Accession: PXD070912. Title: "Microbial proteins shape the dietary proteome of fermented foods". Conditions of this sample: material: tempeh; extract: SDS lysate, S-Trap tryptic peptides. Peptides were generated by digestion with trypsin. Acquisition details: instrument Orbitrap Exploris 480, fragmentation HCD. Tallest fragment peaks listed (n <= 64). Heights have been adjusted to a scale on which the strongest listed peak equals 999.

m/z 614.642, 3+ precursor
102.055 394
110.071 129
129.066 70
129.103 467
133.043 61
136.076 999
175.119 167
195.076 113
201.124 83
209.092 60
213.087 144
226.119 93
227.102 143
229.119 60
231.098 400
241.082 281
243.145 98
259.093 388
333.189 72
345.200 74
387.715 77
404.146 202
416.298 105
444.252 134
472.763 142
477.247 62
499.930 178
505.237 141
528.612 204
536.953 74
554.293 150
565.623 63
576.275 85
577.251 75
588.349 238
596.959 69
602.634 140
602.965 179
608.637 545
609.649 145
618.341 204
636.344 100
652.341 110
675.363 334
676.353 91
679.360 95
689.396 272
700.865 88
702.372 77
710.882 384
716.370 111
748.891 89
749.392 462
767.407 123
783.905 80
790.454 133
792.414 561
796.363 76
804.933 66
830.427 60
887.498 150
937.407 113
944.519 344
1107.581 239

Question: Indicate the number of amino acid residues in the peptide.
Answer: Its length is 16 residues.

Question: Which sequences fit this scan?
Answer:
1) EEYANKYGPTTGDKIR [almost certain]

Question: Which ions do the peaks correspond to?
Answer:
102.055: a1
136.076: imm(Y)
175.119: y1
231.098: a2
241.082: b2-H2O
243.145: int(NK)
259.093: b2
345.200: y6^2+
404.146: b3-H2O
416.298: y3
444.252: y8^2+
472.763: y9^2+
477.247: int(YANK)
528.612: y14^3+
554.293: y10^2+
588.349: y5
608.637: precursor-H2O^3+
618.341: y11^2+
675.363: y12^2+
689.396: y6
702.372: y13-NH3^2+
710.882: y13^2+
783.905: y14-NH3^2+
792.414: y14^2+
887.498: y8
937.407: b8-H2O
944.519: y9
1107.581: y10